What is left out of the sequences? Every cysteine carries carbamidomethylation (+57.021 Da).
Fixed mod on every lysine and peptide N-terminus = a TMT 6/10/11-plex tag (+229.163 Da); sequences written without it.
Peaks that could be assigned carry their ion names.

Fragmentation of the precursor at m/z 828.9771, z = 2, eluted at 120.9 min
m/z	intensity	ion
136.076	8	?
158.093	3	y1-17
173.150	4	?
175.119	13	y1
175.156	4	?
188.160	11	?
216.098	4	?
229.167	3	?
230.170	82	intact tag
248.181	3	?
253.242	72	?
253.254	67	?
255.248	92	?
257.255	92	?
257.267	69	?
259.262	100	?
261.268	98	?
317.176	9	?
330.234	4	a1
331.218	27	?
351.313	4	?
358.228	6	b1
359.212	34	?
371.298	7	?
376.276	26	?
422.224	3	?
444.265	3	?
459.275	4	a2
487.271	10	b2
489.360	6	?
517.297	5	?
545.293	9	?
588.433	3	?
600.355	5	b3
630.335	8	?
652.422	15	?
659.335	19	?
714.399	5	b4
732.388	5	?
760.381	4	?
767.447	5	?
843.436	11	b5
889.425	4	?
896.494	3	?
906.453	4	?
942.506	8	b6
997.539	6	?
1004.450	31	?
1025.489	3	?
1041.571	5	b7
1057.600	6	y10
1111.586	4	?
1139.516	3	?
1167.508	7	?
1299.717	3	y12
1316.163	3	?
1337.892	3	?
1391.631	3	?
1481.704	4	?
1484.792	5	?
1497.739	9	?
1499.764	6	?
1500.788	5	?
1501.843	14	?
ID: QELNEVVIASAVR (fairly high)
Modifications: only the fixed ones
Molecular formula: C69[13C]4H126N19[15N]O23
Theoretical neutral mass: 1655.9409 Da
Intensity explained: 15%
Backbone bonds with an ion: 8 of 12
Neutral mass: 1655.940 Da

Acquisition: Sample species: Mytilus galloprovincialis. The sample: material: oocytes; multiplexed conditions: seawater control, DMSO 1.5 M, ethylene glycol 1.5 M, each cryoprotectant with flash freezing or monitored slow freezing; fraction: 3. Protein cleavage by trypsin. Instrument for these spectra: LTQ Orbitrap Elite.